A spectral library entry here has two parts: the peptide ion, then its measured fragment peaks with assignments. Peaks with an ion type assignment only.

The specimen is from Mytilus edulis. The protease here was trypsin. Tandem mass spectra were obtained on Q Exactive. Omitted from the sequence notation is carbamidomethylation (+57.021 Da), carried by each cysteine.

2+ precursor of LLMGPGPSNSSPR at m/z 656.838
#1 104.053 [162] <immonium M>
#2 127.086 [186] <internal-GP-CO>
#3 155.081 [163] <internal-GP>
#4 157.096 [64] <internal-PS-CO>
#5 175.118 [140] <y1>
#6 185.091 [48] <internal-PS>
#7 189.068 [100] <internal-MG>
#8 199.180 [826] <a2>
#9 212.102 [45] <internal-GPG>
#10 227.174 [637] <b2>
#11 272.171 [110] <y2>
#12 302.151 [131] <internal-LMG>
#13 359.202 [39] <y3>
#14 372.686 [199] <y7(2+)>
#15 401.195 [63] <y8(2+)>
#16 440.718 [52] <y9-H2O(2+)>
#17 446.233 [112] <y4>
#18 449.720 [999] <y9(2+)>
#19 469.227 [60] <y10-H2O(2+)>
#20 478.232 [452] <y10(2+)>
#21 534.744 [47] <y11-H2O(2+)>
#22 560.275 [60] <y5>
#23 570.249 [37] <internal-PSNSSP>
#24 647.302 [149] <y6>
#25 648.319 [43] <p-NH3(2+)>
#26 744.361 [532] <y7>
#27 801.383 [676] <y8>
#28 881.415 [58] <y9-NH3>
#29 898.435 [842] <y9>
#30 937.446 [32] <b10-NH3>
#31 955.454 [950] <y10>
#32 1086.494 [699] <y11>
Match probability: 99%

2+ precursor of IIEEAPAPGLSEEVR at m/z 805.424
#1 141.101 [21] <internal-AP-CO>
#2 169.096 [61] <internal-AP>
#3 175.118 [83] <y1>
#4 199.180 [209] <a2>
#5 201.086 [15] <internal-EA>
#6 201.123 [11] <internal-LS>
#7 215.138 [11] <internal-IE-CO>
#8 226.118 [26] <internal-APG>
#9 227.174 [144] <b2>
#10 231.096 [16] <internal-EE-CO>
#11 240.134 [17] <internal-APA>
#12 241.081 [58] <internal-EE-H2O>
#13 243.133 [56] <internal-IE>
#14 259.092 [78] <internal-EE>
#15 268.165 [13] <internal-PGL>
#16 274.185 [52] <y2>
#17 312.118 [56] <internal-EEA-H2O>
#18 330.127 [134] <internal-EEA>
#19 356.216 [69] <b3>
#20 372.173 [60] <internal-IEE>
#21 443.212 [90] <internal-IEEA>
#22 443.733 [104] <y8(2+)>
#23 485.258 [59] <b4>
#24 563.295 [13] <y11(2+)>
#25 619.308 [23] <y5>
#26 789.405 [22] <y7>
#27 886.459 [267] <y8>
#28 957.492 [64] <y9>
#29 1037.529 [23] <y10-NH3>
#30 1054.550 [999] <y10>
#31 1125.585 [143] <y11>
#32 1236.618 [23] <y12-H2O>
#33 1383.681 [111] <y13>
#34 1384.677 [112] <y13 iso1>
Match probability: 99%

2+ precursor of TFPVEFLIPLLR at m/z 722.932
#1 102.055 [35] <immonium E>
#2 120.080 [313] <immonium F>
#3 169.133 [715] <internal-PV-CO>
#4 175.118 [173] <y1>
#5 197.128 [435] <internal-PV>
#6 201.122 [49] <internal-VE-CO>
#7 217.133 [345] <internal-FP-CO>
#8 221.128 [521] <a2>
#9 229.117 [62] <internal-VE>
#10 245.127 [304] <internal-FP>
#11 249.122 [140] <b2>
#12 261.158 [31] <internal-FL>
#13 308.159 [172] <internal-PVE-H2O>
#14 326.170 [371] <internal-PVE>
#15 427.232 [143] <b4-H2O>
#16 445.244 [39] <b4>
#17 473.239 [201] <internal-FPVE>
#18 481.311 [161] <y4-NH3>
#19 498.337 [557] <y4>
#20 586.323 [94] <internal-PVEFL>
#21 598.870 [125] <y10(2+)>
#22 611.423 [310] <y5>
#23 699.403 [33] <internal-PVEFLI>
#24 871.573 [641] <y7>
#25 1000.616 [999] <y8>
#26 1099.677 [294] <y9>
#27 1196.735 [528] <y10>
Match probability: 99%